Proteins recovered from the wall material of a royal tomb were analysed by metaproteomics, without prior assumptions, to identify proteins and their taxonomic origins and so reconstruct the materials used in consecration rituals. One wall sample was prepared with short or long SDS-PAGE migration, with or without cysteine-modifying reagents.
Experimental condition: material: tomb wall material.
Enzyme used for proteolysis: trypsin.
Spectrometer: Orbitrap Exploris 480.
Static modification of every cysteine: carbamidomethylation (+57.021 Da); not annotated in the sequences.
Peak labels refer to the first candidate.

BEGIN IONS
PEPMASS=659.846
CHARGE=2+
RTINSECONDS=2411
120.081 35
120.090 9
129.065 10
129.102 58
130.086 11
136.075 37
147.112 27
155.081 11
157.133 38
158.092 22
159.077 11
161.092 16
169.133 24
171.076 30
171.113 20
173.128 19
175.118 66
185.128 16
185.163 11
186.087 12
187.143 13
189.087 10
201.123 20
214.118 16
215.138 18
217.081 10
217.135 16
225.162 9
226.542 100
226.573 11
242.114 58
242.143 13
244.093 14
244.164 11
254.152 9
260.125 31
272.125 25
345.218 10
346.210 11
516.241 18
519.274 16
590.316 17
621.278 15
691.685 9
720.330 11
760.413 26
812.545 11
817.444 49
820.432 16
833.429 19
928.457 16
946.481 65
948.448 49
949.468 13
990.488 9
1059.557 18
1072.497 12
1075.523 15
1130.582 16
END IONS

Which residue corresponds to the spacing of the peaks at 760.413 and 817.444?
The spacing comes out at 57.031. That corresponds to glycine (G), residue mass 57.021.

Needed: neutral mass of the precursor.
First m/z − 1.00728, then × 2: 1317.677 Da.

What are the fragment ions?
y1 +K = 147.112, y5 = 519.274, y6 +A = 590.316, y8 +GL = 760.413, y9 +G = 817.444, y10 +E = 946.481, y11 +I = 1059.557, b2 +TS = 189.087, b3 +A = 260.125, y1-H2O = 129.102, y1-NH3 = 130.086, y10-H2O = 928.457, b2-H2O = 171.076, b3-H2O = 242.114, a2 = 161.092, int(AAA) = 214.118, int(EGG) = 244.093, int(AAE) = 272.125

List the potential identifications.
TSAIEGGLAAAETK (prob. 0.99)

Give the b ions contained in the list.
b2 and b3.

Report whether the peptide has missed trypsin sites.
No.